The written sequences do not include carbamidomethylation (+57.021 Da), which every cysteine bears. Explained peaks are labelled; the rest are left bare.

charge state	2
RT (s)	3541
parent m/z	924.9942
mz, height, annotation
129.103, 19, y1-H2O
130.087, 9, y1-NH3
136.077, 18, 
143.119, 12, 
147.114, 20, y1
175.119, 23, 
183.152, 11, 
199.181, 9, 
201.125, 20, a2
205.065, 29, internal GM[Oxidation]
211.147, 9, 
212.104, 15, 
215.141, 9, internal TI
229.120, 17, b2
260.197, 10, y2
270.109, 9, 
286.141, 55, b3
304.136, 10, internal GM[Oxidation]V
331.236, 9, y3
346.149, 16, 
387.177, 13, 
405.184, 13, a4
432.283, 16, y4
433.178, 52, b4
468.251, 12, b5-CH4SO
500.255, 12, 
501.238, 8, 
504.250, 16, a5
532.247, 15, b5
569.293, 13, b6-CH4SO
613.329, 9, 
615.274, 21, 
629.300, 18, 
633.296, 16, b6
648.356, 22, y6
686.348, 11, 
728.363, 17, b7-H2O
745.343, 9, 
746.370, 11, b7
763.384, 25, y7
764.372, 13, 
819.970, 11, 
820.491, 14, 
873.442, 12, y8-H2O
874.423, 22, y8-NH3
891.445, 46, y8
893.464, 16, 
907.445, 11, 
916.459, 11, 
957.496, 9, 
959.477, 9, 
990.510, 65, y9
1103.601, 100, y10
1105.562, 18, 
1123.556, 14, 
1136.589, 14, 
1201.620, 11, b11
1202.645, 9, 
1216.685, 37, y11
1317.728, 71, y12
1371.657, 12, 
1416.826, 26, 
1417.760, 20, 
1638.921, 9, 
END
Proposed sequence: DLGM[Oxidation]VTILVQDTDTALK - 99%
Modifications: oxidation on M4; Chemical formula: C79H137N19O29S; Matched intensity: 65%; Protein's organism: Homo sapiens; Measured neutral mass: 1847.974 Da; Order not shown by the fragments: D1-L2, T12-D13

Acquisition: organism=Homo sapiens. The sample: material: kidney biopsy, formalin-fixed paraffin-embedded; clinical group: focal segmental glomerulosclerosis (children). Enzyme: trypsin. These are HCD spectra acquired on Q Exactive HF.